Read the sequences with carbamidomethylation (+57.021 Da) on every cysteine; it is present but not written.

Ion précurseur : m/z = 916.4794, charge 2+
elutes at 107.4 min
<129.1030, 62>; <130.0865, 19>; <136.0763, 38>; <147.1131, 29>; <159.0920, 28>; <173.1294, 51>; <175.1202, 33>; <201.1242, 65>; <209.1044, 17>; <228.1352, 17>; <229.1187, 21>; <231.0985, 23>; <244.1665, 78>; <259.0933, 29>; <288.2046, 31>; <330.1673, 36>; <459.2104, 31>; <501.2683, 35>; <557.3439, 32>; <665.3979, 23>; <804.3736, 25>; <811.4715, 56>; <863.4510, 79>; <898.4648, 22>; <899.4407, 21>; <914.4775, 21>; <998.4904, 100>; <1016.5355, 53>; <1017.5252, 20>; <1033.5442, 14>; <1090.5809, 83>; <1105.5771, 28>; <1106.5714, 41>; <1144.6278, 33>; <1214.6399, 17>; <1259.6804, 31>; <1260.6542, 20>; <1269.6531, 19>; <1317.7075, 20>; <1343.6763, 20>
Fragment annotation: {"147.1131": "y_1", "863.4510": "y_7", "1090.5809": "y_10", "1317.7075": "y_12", "129.1030": "y_1-H2O", "130.0865": "y_1-NH3", "1016.5355": "y_9-NH3", "228.1352": "internal IGG"}
Peptide matches:
  VSAQENIGGIPTEFLEK: 0.90
Molecular formula: C81H130N20O28; Calculated mass: 1830.9363 Da; Matched intensity: 26%; Bonds covered: 4 of 16; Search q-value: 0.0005; Precursor neutral mass: 1830.944 Da; Order not fixed by the main ion series: V1-E5, N6-I7, G8-I10, P11-E16

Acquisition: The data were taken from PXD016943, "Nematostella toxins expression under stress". The sample analysed here came from Nematostella vectensis. Sample conditions: material: whole polyps (3 females pooled); strain: North Carolina population; treatment: control (20 °C, normal conditions). For digestion, trypsin was used. Instrument used: Q Exactive. Fragmentation used: HCD.